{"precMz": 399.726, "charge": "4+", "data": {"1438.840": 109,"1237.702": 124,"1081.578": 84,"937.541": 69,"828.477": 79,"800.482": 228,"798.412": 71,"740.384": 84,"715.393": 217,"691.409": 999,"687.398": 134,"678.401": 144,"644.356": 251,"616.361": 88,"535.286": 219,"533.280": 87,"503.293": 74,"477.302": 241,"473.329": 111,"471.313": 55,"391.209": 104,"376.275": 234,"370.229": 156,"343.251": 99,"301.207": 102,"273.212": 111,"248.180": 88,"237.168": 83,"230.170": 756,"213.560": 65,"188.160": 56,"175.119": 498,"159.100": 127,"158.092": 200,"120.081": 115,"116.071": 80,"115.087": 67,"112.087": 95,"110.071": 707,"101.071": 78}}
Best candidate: [+229.1629]-REEAIHQSQLR
Posterior probability: 0.99
Modified residues: a TMT 6/10/11-plex tag on the N-terminus
Peaks accounted for:
101.071: imm Q
110.071: imm H
112.087: imm R-NH3
158.092: y1-NH3
175.119: y1
230.170: cleaved tag
503.293: y4
616.361: a3
644.356: b3
687.398: a4
715.393: b4
800.482: a5
828.477: b5
1081.578: y9

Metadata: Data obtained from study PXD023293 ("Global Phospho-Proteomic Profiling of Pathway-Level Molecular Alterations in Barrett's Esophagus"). Species: Homo sapiens. Sample details: material: esophageal biopsy; multiplexed: Barrett's esophagus, paired adjacent normal and non-Barrett's control biopsies. Enzymatic digestion was performed using trypsin. Measured on Q Exactive HF-X. Fragment peaks have been charge-reduced to 1+ wherever their charge could be determined.